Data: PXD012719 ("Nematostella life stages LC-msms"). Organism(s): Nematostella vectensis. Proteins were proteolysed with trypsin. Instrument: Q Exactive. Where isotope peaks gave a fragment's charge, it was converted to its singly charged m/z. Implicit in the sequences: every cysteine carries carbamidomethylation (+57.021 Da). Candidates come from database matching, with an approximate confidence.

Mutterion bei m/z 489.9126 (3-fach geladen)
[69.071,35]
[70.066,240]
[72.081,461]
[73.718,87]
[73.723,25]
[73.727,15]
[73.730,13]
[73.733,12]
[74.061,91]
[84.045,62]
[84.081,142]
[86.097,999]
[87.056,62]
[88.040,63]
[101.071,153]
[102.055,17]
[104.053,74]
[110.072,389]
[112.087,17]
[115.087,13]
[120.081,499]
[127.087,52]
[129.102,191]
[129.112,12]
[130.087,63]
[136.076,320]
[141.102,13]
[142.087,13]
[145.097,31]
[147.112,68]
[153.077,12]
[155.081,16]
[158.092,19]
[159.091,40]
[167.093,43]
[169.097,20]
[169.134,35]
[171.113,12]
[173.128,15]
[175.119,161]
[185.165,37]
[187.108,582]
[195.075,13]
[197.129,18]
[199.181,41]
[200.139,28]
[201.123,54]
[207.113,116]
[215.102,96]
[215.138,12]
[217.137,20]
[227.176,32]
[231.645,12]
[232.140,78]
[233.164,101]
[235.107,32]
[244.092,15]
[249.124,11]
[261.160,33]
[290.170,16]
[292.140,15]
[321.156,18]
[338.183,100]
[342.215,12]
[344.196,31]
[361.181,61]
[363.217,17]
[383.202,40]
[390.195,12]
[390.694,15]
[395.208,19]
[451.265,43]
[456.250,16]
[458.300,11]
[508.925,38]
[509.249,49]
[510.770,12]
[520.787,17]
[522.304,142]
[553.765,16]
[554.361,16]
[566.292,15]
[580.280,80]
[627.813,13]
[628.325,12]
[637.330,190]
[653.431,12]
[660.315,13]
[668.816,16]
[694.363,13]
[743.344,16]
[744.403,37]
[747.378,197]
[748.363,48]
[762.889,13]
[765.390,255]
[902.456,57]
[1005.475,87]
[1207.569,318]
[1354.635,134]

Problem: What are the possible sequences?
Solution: {"IFTTPERFDEGR": "99%"}

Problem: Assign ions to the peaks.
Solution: 86.097 is imm(L/I); 120.081 is imm(F); 1207.569 is y10; 70.066 is imm(P); 175.119 is y1; 1354.635 is y11; 233.164 is a2; 74.061 is imm(T); 1005.475 is y8; 232.140 is y2; 88.040 is imm(D); 84.045 is imm(E-H2O); 361.181 is y3; 383.202 is int. PER; 261.160 is b2; 344.196 is b3-H2O; 158.092 is y1-NH3; 102.055 is imm(E); 112.087 is imm(R-NH3); 553.765 is y9++; 668.816 is y11-H2O++; 129.112 is imm(R); 390.195 is y6++

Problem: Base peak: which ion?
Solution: The peak at m/z 86.097 is assigned to imm(L/I), which represents the immonium ion of leucine or isoleucine.

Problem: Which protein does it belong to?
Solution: Dimethylglycine dehydrogenase, mitochondrial (NEMVEDRAFT_v1g243380, A7S7H8), residues 140 to 151.